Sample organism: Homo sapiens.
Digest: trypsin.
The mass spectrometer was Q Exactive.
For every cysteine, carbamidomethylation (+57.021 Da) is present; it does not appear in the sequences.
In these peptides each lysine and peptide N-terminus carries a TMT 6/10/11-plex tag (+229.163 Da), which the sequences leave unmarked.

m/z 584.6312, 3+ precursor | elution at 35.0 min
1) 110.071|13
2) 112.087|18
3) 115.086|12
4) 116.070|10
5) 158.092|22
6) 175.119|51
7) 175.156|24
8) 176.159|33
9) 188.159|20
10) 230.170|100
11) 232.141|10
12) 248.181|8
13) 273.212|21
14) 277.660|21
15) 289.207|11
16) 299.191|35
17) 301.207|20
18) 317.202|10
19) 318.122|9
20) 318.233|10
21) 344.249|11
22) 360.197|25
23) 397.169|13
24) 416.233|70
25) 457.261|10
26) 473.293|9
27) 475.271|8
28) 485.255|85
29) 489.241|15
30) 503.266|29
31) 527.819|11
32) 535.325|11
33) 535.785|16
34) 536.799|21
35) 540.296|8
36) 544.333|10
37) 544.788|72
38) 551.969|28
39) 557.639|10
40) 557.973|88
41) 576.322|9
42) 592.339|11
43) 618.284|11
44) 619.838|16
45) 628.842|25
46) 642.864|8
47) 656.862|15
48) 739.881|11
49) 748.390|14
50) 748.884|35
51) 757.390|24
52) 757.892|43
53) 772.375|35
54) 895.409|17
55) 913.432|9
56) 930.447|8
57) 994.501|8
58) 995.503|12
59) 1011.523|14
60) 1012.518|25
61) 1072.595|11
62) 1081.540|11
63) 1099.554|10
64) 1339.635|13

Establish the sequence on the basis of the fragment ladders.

The precursor ion at m/z 584.6312 carries charge 3+, so its neutral mass is 1750.872 Da.

y ions: C-terminus first, starting mass water plus a proton (19.018):
y1 175.119: +156.101 = R
y2 232.141: +57.022 = G
y3 360.197: +128.056 = Q
y4 489.241: +129.044 = E
y5 618.284: +129.043 = E
y7 1072.595: +454.311 = a gap that may be K(+229.16) + P (this step gives no order)
Last y -> MH+ (whole peptide): 679.28 = a gap, left open

b ladder (N-terminus first), start = proton (1.007):
b1 301.207: +300.200 = A with the terminal +229.16
b2 416.233: +115.026 = D

b 416.233 plus y 1072.595 differs from the neutral mass plus two protons by 264.06 = a gap, left open

So far the sequence reads AD<gap 264.06><gap 454.311>EEQGR, with masses in place of the unread parts.

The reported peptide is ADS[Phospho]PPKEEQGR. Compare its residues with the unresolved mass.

S[Phospho]P weighs 264.051, for the gap of 264.06.
PK[TMT6plex] weighs 454.311, for the gap of 454.311.
Calculated mass 1750.866 Da; observed 1750.872 Da.

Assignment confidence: secure
Fragment matches: [(112.087, "immonium R-NH3"), (158.092, "y(1)-NH3+"), (175.119, "y(1)+"), (230.170, "whole tag"), (232.141, "y(2)+"), (273.212, "a(1)+"), (301.207, "b(1)+"), (360.197, "y(3)+"), (416.233, "b(2)+"), (485.255, "b(3)-H3PO4+"), (489.241, "y(4)+"), (536.799, "y(7)++"), (551.969, "p-H3PO4+++"), (576.322, "y(8)-H2O++"), (618.284, "y(5)+"), (619.838, "y(9)-H3PO4++"), (1072.595, "y(7)+")]